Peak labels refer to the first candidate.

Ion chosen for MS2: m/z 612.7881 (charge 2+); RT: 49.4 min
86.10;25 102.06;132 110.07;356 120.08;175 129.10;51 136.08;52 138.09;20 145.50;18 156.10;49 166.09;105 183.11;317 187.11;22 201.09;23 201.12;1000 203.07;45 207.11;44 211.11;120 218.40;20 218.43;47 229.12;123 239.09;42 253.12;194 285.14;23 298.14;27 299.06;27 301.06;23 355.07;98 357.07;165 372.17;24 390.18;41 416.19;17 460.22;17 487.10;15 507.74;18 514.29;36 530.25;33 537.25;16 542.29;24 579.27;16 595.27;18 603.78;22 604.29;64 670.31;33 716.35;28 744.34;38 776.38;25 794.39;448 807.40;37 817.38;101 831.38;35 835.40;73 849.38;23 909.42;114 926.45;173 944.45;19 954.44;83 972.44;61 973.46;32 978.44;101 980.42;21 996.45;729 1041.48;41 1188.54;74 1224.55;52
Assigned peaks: 166.09 y1 | 253.12 y2 | 390.18 y3 | 537.25 y4 | 794.39 y6 | 909.42 y7 | 996.45 y8 | 229.12 b2 | 835.40 b7 | 530.25 b9++ | 372.17 y3-H2O | 776.38 y6-H2O | 978.44 y8-H2O | 211.11 b2-H2O | 298.14 b3-H2O | 670.31 b6-H2O | 817.38 b7-H2O | 954.44 b8-H2O | 1041.48 b9-H2O | 102.06 a1 | 201.12 a2 | 807.40 a7 | 603.78 prec-H2O++ | 187.11 internal-VS | 203.07 internal-SD | 285.14 internal-FH | 460.22 internal-SDTR | 542.29 internal-TRFH | 110.07 imm H | 120.08 imm F
Best candidate: EVSDTRFHSF
Confidence in the match: 99%
Modifications: none; Calculated mass: 1223.5571 Da; Mass error: +3.7 ppm; Share of listed intensity explained: 71%; Cleavages seen: 7 of 9; Protein's organism: Homo sapiens; Observed mass: 1223.562 Da

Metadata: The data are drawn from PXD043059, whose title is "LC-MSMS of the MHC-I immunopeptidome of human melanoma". The sample material stems from Homo sapiens. Enzyme field: none; sample not digested. MS used: orbitrap.